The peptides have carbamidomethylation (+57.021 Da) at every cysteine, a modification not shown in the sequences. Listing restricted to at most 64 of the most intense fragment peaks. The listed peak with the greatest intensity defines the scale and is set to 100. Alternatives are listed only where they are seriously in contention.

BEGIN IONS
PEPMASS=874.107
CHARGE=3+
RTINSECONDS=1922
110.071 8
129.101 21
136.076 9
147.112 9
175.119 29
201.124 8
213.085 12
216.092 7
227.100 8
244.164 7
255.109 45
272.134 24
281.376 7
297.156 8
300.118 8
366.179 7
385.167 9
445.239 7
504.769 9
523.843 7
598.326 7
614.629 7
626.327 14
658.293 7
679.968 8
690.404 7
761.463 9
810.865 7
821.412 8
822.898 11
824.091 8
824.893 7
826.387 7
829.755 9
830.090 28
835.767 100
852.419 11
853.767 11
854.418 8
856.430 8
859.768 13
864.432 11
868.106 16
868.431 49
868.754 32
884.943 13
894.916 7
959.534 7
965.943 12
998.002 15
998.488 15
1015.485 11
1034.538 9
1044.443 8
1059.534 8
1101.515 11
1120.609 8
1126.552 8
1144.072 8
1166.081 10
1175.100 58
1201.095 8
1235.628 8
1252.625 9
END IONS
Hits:
1. DRPSGIPERFSGSNSGNTATLTISR - 90%
PTMs: none
Elemental formula: C108H178N36O40
Calculated mass: 2619.3001 Da
Share of listed intensity explained: 52%
Residues the ladder does not order: S4-I6, P7-E8, F10-N14, S15-G16, N17-T18, T20-S24
Matched peaks: 175.119 y1 | 201.124 internal IS | 255.109 b2-17 | 272.134 b2 | 504.769 b9^2 | 626.327 b6 | 690.404 y6 | 761.463 y7 | 822.898 b16^2 | 835.767 y24^3 | 852.419 b8 | 868.106 p-18^3 | 868.431 p-17^3 | 884.943 y17^2 | 959.534 y9-17 | 965.943 b19^2 | 998.002 y19^2 | 1120.609 y11 | 1126.552 y22^2 | 1166.081 y23-18^2 | 1175.100 y23^2

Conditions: Sample details: run type: standard. The data were collected using HCD fragmentation. No biological sample was used; the peptides were synthesised.